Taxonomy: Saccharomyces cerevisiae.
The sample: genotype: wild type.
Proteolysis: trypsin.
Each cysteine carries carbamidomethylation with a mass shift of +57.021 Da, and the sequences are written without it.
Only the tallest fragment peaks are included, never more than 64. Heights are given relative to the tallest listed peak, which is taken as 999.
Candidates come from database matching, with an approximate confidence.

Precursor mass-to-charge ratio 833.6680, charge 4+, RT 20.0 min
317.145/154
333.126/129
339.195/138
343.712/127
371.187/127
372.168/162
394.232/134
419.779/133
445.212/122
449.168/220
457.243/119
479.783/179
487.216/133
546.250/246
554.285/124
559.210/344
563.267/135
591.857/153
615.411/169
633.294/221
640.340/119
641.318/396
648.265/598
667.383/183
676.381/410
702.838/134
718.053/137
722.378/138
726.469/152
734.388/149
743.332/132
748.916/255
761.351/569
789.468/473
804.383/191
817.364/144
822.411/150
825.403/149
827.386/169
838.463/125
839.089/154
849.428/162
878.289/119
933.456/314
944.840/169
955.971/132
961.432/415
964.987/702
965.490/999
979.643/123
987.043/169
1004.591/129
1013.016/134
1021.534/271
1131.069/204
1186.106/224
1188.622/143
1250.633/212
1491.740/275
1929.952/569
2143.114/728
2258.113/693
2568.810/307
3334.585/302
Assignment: QAFDDAIAELDTLSEESYKDSTLIM[+15.9949]QLLR, 90%
Modifications: oxidation on M25; Chemical formula: C144H231N35O53S; Calculated mass: 3330.6177 Da; Bond coverage: 12 of 28; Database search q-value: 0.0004; Observed mass: 3330.643 Da; Order not fixed by the main ion series: Q1-A6, S14-S17, K19-L23, M25-R29
Peak identities: 965.490 = y16++ 13C, 2143.114 = y18, 964.987 = y16++, 2258.113 = y19, 648.265 = b6, 761.351 = b7, 789.468 = y6, 961.432 = b9, 676.381 = y5, 559.210 = b5-H2O, 1021.534 = y17++, 748.916 = y12++, 1186.106 = y20++, 449.168 = AFDD internal, 1250.633 = y21++, 667.383 = y11++, 1188.622 = y10-NH3, 1013.016 = y17-NH3++, 743.332 = b7-H2O, 955.971 = y16-H2O++